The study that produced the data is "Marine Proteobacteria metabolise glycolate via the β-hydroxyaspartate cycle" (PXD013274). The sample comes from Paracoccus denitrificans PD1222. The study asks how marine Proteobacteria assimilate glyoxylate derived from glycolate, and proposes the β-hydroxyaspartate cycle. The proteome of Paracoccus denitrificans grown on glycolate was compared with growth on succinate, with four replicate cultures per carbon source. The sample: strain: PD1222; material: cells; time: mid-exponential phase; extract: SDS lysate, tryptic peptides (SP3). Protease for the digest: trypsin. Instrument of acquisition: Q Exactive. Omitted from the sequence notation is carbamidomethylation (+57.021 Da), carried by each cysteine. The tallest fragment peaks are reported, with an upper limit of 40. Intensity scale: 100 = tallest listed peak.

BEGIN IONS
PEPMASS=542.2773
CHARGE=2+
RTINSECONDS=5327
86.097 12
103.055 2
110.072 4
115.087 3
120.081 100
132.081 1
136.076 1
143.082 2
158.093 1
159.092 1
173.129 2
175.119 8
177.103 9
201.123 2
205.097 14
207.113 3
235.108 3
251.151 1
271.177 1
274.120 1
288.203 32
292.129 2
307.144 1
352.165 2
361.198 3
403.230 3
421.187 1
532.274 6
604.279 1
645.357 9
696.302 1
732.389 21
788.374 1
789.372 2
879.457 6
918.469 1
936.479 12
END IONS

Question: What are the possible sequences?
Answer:
1. FGFSLEDIR (confident, 99%)

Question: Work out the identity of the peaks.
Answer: 175.119: y1, 288.203: y2, 403.230: y3, 532.274: y4, 645.357: y5, 732.389: y6, 879.457: y7, 936.479: y8, 205.097: b2, 352.165: b3, 158.093: y1-NH3, 271.177: y2-NH3, 918.469: y8-H2O, 421.187: b4-H2O, 177.103: a2, 173.129: int(SL-CO), 201.123: int(SL), 207.113: int(FS-CO), 235.108: int(FS), 274.120: int(GFS-H2O), 292.129: int(GFS), 86.097: imm(L/I), 120.081: imm(F)

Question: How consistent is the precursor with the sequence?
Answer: The theoretical m/z is 542.2771, which gives an error of +0.4 ppm.

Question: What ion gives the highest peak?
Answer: Identity of m/z 120.081: imm(F) - the immonium ion of phenylalanine.